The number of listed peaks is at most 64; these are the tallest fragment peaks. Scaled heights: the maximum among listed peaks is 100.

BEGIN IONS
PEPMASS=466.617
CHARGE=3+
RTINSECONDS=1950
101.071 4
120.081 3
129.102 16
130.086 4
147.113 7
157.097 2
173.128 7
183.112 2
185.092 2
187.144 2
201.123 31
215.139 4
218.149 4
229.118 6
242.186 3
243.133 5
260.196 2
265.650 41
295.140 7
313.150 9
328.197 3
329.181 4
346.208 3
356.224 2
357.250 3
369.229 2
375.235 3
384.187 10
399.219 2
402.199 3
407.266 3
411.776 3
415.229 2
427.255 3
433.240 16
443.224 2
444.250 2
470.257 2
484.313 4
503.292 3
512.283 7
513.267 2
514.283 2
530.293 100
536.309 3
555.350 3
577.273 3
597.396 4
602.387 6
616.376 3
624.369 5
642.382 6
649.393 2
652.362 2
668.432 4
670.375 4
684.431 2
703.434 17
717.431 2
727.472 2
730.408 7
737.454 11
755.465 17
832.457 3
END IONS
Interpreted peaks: 147.113 is y1; 218.149 is y2; 346.208 is y3; 433.240 is y4; 530.293 is y5; 265.650 is y5^2+; 730.408 is y7; 242.186 is b2; 484.313 is b4; 597.396 is b5; 668.432 is b6; 755.465 is b7; 129.102 is y1-H2O; 130.086 is y1-NH3; 201.123 is y2-NH3; 328.197 is y3-H2O; 329.181 is y3-NH3; 415.229 is y4-H2O; 512.283 is y5-H2O; 513.267 is y5-NH3; 737.454 is b7-H2O; 369.229 is b7-H2O^2+; 727.472 is a7; 157.097 is int. PS-CO; 185.092 is int. PS; 215.139 is int. IE-CO; 243.133 is int. IE; 295.140 is int. PSQ-H2O; 313.150 is int. PSQ; 384.187 is int. PSQA; 427.255 is int. IELA; 101.071 is immonium Q
Ranked matches:
1. IKIELASLPSQAK (99%)
Modifications: none
Calculated monoisotopic mass: 1396.8290 Da
Share of listed intensity explained: 75%
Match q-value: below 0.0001
Protein's organism: Nezara viridula
Precursor neutral mass: 1396.829 Da

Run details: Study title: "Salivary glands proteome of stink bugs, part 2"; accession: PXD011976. The specimen is from Nezara viridula. Recorded for this sample: material: salivary glands; sex and stage: mature female; extract: soluble protein extract, trypsin digest. The proteins underwent trypsin digestion. Spectra from Q Exactive Plus.